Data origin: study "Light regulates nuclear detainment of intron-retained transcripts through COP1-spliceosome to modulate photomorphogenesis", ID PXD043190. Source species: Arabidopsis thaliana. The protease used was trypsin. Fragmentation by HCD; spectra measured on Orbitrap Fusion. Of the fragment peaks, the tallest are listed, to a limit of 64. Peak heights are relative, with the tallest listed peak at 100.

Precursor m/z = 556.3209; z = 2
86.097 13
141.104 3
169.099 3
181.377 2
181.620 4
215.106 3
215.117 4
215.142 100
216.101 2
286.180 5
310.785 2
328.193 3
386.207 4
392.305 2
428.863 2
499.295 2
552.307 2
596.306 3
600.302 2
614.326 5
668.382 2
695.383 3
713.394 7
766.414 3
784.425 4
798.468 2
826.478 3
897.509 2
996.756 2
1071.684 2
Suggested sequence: LGSQLDVLAPV
Reliability: 99%
PTMs: none
Calculated mass: 1110.6285 Da
Precursor error: -1.1 ppm
Explained intensity: 81%
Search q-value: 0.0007
Precursor neutral mass: 1110.627 Da
Specificity: one end was not made by the enzyme
Stretches of unproven order: L1-Q4, P10-V11
Peak assignments: 86.097 immonium L/I, 141.104 int(AP-CO), 169.099 int(AP), 215.106 int(DV), 215.142 y2, 216.101 int(SQ), 286.180 y3, 328.193 int(LDV), 386.207 b4, 499.295 b5, 614.326 b6, 695.383 b7-H2O, 713.394 b7, 826.478 b8, 897.509 b9